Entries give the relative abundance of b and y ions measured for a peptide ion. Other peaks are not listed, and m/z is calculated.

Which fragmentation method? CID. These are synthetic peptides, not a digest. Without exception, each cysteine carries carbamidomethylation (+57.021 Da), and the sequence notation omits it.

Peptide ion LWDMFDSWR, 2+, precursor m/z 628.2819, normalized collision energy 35
956.39; 100 (y7),
710.33; 57 (y5),
415.20; 29 (b3),
571.74; 26 (y8++),
841.37; 25 (y6),
563.26; 25 (y4),
300.17; 23 (b2),
546.24; 10 (b4),
448.23; 10 (y3),
693.31; 5 (b5),
808.33; 5 (b6),
1142.47; 4 (y8),
361.20; 3 (y2),
1081.44; 1 (b8),
478.70; 1 (y7++),
895.37; 1 (b7),
355.67; 1 (y5++),
282.13; 1 (y4++),
421.19; 1 (y6++),
175.12; 1 (y1)

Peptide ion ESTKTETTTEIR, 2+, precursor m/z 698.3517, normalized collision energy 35
950.48; 100 (y8),
849.43; 45 (y7),
633.83; 32 (y11++),
720.39; 31 (y6),
288.20; 28 (y2),
539.79; 17 (y9++),
590.31; 17 (y10++),
619.34; 13 (y5),
1108.50; 10 (b10),
676.31; 9 (b6),
518.29; 7 (y4),
1078.57; 6 (y9),
547.27; 4 (b5),
446.22; 4 (b4),
417.25; 3 (y3),
1221.58; 3 (b11),
777.36; 2 (b7),
878.41; 2 (b8),
979.46; 1 (b9),
1179.62; 1 (y10),
318.13; 1 (b3),
554.75; 1 (b10++),
439.71; 1 (b8++),
217.08; 1 (b2),
425.22; 1 (y7++),
1266.65; 1 (y11),
389.18; 1 (b7++)

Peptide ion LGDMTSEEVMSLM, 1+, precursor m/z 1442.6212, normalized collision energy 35
1293.57; 100 (b12),
1093.45; 65 (b10),
962.41; 59 (b9),
1180.49; 45 (b11),
863.35; 17 (b8),
734.30; 6 (b7),
1026.45; 1 (y9),
518.23; 1 (b5),
925.40; 1 (y8),
709.33; 1 (y6),
1157.49; 1 (y10),
838.37; 1 (y7),
580.28; 1 (y5),
605.26; 1 (b6)

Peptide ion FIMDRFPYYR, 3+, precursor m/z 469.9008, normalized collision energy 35
574.27; 100 (y8++),
261.16; 8 (b2),
630.81; 5 (y9++),
508.75; 3 (y7++),
451.24; 3 (y6++),
392.20; 2 (b3),
598.30; 2 (y4),
299.65; 2 (y4++),
810.40; 1 (b6),
454.23; 1 (b7++),
501.25; 1 (y3),
373.19; 1 (y5++),
175.12; 1 (y1),
338.18; 1 (y2),
507.23; 1 (b4),
663.33; 1 (b5),
535.76; 1 (b8++),
332.17; 1 (b5++),
745.37; 1 (y5),
617.29; 1 (b9++),
251.13; 1 (y3++)